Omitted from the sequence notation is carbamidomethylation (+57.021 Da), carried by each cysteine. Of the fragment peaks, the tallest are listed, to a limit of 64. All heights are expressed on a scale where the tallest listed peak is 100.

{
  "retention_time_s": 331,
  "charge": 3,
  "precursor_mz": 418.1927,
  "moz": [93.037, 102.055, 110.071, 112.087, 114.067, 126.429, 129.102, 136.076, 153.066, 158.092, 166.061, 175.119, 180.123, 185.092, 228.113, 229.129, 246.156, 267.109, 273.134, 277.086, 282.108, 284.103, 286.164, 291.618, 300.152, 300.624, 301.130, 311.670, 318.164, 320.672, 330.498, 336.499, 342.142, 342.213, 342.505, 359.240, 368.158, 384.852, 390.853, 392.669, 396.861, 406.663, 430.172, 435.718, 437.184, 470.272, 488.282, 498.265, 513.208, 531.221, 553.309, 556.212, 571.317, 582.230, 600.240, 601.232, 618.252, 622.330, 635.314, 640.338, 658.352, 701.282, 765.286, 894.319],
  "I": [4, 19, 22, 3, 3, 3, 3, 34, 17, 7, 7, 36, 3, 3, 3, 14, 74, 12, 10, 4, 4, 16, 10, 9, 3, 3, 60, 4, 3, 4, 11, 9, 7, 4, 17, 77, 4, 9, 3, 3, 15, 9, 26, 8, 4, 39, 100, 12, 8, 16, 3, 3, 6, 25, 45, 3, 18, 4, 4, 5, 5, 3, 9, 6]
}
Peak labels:
  175.119 y1 +R
  246.156 y2 +A
  359.240 y3 +L
  180.123 y3++
  488.282 y4 +E
  635.314 y5 +M(+15.99)
  318.164 y5++
  301.130 b2 +YH
  430.172 b3 +E
  531.221 b4 +T
  618.252 b5 +S
  765.286 b6 +M(+15.99)
  158.092 y1-NH3
  229.129 y2-NH3
  342.213 y3-NH3
  470.272 y4-H2O
  571.317 y5-CH4SO
  286.164 y5-CH4SO++
  658.352 y6-CH4SO
  513.208 b4-H2O
  600.240 b5-H2O
  300.624 b5-H2O++
  273.134 a2
  396.861 p-CH4SO+++
  267.109 internal-HE
  277.086 internal-M(+15.99)E
  368.158 internal-HET
  102.055 immonium E
  110.071 immonium H
  112.087 immonium R-NH3
  136.076 immonium Y
Best hit: YHETSM(+15.99)ELAR
P(correct): 99%
Runners-up: none
Mods: oxidation on M6
Elemental formula: C52H81N15O19S
Calculated mass: 1251.5554 Da
Precursor mass error: +0.7 ppm
Share of listed intensity explained: 75%
From protein: UDP-glucose:glycoprotein glucosyltransferase (SMACR_03536, A0A8S9A3Y6)
Residues: 198-207
Species: Sordaria macrospora
Measured neutral mass: 1251.556 Da
Order taken from the database: Y1-H2

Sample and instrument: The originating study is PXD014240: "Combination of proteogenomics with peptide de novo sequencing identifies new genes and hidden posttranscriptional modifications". The sample is from Sordaria macrospora. Sample conditions: strain: R19027 (wild type); genotype: wild type; genome: PRJNA391581; material: mycelium; time: 7 days; medium: BMM liquid medium; method: trypsin digestion, pH 8. Digestion protease: trypsin.